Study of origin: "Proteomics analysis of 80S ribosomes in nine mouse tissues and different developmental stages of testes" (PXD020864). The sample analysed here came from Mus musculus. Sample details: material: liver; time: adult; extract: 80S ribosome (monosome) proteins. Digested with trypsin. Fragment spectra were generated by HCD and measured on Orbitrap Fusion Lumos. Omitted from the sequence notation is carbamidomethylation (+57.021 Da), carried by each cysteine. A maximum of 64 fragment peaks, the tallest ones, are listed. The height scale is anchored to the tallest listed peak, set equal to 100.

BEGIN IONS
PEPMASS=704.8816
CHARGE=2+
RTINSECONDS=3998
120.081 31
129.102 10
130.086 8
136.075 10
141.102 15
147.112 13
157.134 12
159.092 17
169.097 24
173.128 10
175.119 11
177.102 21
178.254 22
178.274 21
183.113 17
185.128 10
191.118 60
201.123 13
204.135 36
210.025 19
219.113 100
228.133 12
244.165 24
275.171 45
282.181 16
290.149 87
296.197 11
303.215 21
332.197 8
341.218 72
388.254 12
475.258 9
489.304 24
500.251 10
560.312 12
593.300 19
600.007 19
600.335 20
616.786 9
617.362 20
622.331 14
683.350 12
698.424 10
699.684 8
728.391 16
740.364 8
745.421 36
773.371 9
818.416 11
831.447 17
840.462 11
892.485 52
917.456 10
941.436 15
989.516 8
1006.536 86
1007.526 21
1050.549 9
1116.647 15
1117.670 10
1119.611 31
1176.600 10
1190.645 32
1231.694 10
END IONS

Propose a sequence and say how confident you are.
AFALNFQQTIAGK
Estimated confidence: 0.99

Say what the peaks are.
{"120.081": "imm(F)", "129.102": "y1-H2O", "130.086": "y1-NH3", "147.112": "y1", "157.134": "internal AL-CO", "185.128": "internal AL", "191.118": "a2", "204.135": "y2", "219.113": "b2", "228.133": "internal LN", "275.171": "y3", "290.149": "b3", "332.197": "internal FAL", "388.254": "y4", "489.304": "y5", "500.251": "b5-NH3", "560.312": "y10^2", "600.335": "y6-NH3", "617.362": "y6", "728.391": "y7-NH3", "745.421": "y7", "892.485": "y8", "989.516": "y9-NH3", "1006.536": "y9", "1119.611": "y10", "1190.645": "y11"}

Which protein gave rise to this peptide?
Microsomal triglyceride transfer protein large subunit (Mttp, O08601), residues 237 to 249.

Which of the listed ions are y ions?
y1, y2, y3, y4, y5, y6, y7, y8, y9, y10 and y11.